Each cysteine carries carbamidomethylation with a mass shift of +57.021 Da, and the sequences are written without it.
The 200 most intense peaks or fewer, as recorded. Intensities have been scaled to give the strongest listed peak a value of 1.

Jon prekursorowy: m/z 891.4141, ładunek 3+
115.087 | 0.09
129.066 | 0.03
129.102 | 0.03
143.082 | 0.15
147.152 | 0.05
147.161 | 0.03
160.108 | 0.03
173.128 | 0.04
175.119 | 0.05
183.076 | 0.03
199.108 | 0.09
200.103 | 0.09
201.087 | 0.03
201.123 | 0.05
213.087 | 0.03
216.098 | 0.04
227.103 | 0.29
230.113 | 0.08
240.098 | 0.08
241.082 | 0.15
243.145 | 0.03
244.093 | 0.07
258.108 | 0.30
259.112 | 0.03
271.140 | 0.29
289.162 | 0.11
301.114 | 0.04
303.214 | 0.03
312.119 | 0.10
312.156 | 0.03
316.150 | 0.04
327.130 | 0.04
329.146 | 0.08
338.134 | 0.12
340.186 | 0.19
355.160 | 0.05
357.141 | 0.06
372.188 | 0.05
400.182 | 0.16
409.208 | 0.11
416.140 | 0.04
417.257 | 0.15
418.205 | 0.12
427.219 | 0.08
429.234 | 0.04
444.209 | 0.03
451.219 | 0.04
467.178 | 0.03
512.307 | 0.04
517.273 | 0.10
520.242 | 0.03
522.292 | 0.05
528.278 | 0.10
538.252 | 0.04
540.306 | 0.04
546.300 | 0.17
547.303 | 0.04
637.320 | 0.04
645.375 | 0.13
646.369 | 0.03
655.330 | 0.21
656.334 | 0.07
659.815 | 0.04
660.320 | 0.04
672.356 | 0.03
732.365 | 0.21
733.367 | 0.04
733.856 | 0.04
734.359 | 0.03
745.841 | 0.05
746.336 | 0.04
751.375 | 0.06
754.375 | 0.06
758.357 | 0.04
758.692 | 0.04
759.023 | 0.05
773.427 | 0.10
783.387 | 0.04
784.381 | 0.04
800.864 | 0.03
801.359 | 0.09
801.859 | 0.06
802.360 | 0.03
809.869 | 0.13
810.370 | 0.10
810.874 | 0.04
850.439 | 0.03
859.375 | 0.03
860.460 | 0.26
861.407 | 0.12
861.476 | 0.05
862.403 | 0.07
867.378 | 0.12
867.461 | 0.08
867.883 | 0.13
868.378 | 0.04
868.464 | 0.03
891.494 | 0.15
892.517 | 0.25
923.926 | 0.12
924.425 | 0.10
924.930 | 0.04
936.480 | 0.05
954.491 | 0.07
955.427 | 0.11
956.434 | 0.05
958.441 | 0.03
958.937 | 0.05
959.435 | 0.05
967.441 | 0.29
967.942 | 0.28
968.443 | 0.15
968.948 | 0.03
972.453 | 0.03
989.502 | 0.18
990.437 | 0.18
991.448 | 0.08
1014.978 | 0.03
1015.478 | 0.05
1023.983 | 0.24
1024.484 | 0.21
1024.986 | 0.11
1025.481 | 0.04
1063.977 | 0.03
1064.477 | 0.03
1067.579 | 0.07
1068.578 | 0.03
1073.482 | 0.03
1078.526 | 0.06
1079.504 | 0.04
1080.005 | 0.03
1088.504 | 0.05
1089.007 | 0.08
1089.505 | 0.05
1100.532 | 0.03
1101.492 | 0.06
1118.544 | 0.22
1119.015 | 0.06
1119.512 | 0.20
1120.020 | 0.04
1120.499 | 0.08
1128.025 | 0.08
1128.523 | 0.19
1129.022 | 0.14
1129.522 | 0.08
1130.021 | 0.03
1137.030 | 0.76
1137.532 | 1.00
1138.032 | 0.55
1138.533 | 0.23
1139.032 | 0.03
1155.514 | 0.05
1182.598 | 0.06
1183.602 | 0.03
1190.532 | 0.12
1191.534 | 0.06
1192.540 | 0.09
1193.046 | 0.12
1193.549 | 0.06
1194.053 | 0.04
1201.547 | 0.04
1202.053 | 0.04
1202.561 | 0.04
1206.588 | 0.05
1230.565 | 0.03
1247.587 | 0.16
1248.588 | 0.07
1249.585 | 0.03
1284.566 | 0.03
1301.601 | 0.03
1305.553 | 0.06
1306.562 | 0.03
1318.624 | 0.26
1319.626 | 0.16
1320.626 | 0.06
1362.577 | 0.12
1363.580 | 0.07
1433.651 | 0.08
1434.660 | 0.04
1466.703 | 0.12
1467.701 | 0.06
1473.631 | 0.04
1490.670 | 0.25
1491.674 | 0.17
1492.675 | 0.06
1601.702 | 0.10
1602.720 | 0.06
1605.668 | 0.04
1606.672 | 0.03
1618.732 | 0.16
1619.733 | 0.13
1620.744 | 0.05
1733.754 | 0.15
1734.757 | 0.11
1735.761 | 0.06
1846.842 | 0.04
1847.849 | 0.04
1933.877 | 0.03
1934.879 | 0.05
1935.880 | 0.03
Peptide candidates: unidentified
Observed mass: 2671.220 Da

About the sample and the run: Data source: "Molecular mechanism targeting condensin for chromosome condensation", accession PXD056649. The sample under study is from Saccharomyces cerevisiae. Sample conditions: material: recombinant full-length Sgo1 with condensin holo-complex; treatment: BS3 crosslinking; extract: gel band, GluC then trypsin digest. The protein sample was treated with trypsin for digestion. Recorded on Orbitrap Fusion Lumos.